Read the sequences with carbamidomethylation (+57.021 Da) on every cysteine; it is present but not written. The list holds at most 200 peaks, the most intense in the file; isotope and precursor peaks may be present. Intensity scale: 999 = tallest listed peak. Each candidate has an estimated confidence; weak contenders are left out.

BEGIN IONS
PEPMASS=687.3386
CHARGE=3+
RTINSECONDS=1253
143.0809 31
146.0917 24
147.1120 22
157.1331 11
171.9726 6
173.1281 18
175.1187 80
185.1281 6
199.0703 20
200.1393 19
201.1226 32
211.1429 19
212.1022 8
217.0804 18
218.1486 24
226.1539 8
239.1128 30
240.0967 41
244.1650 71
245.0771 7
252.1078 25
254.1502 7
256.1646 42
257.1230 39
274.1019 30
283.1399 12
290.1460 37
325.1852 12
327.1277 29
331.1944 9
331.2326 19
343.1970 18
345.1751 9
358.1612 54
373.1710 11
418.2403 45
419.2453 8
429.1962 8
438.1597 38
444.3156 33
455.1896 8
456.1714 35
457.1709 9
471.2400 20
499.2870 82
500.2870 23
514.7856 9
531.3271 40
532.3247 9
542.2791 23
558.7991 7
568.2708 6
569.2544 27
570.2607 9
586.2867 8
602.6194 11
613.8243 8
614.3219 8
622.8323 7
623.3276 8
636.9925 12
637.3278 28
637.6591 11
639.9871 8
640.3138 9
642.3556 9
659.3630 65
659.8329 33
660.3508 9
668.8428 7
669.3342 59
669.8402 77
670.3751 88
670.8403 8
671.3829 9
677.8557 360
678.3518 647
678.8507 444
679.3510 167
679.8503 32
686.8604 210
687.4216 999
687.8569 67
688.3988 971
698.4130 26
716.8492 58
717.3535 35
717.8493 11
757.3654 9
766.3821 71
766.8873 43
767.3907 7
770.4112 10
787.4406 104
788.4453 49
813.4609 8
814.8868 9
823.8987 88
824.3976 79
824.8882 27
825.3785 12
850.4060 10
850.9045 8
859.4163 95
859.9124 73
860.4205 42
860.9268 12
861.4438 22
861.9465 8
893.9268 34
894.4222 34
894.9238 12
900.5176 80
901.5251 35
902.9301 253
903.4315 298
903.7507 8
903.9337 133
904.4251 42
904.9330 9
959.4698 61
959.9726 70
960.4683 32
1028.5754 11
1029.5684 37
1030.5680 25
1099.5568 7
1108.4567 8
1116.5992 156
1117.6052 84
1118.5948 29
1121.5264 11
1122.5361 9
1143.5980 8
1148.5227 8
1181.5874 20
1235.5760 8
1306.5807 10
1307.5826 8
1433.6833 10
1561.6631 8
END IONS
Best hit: AAISADVDSSDKSDAKPASPK, 90%
Modifications: none
Theoretical neutral mass: 2059.0069 Da
Precursor error: -6.3 ppm
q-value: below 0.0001
What each peak is:
mz,ion
143.0809,b2
147.1120,y1
226.1539,y2-H2O
244.1650,y2
256.1646,b3
274.1019,SAD internal
325.1852,b4-H2O
331.1944,y3
343.1970,b4
373.1710,SADV internal
499.2870,y5
500.2870,y5+i
514.7856,y10²⁺
639.9871,y19³⁺
698.4130,y7
716.8492,y14²⁺
717.3535,y14²⁺+i
717.8493,y14²⁺+2i
766.3821,y15²⁺
766.8873,y15²⁺+i
767.3907,y15²⁺+2i
814.8868,y16-H2O²⁺
823.8987,y16²⁺
824.3976,y16²⁺+i
850.4060,y17-H2O²⁺
850.9045,y17-H2O²⁺+i
859.4163,y17²⁺
859.9124,y17²⁺+i
860.4205,y17²⁺+2i
860.9268,y17²⁺+3i
893.9268,y18-H2O²⁺
894.4222,y18-H2O²⁺+i
894.9238,y18-H2O²⁺+2i
902.9301,y18²⁺
903.4315,y18²⁺+i
903.9337,y18²⁺+2i
959.4698,y19²⁺
959.9726,y19²⁺+i
960.4683,y19²⁺+2i
1028.5754,y10
1143.5980,y11
Probably mixed in: QQSEIQQIKDR [z=2] - y1 175.1187, b2 257.1230, y2 290.1460, y3 418.2403, y4 531.3271, y6 787.4406, y8 1029.5684, y9 1116.5992

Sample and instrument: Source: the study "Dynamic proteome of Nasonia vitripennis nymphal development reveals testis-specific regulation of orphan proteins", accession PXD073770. In terms of species, the sample is from Nasonia vitripennis. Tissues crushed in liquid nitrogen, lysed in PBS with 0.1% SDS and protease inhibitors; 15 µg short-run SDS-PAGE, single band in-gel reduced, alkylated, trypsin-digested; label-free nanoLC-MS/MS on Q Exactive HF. Protease for the digest: trypsin. Spectra from Q Exactive HF.